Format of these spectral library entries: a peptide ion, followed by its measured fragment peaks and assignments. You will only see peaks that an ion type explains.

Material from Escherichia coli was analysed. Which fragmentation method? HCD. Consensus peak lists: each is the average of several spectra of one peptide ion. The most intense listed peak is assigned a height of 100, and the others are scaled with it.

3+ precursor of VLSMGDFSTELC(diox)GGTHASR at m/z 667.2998
-----
• (175.119 22.1) (y1)
• (185.165 100.0) (a2)
• (213.160 53.4) (b2)
• (262.151 16.4) (y2)
• (282.181 17.5) (b3-H2O)
• (300.191 19.8) (b3)
• (304.096 10.9) (MGD internal)
• (333.190 16.8) (y3)
• (391.129 14.4) (SMGD internal)
• (470.247 17.1) (y4)
• (571.296 11.0) (y5)
• (628.316 13.7) (y6)
• (685.338 58.7) (y7)
-----
Posterior probability: 0.95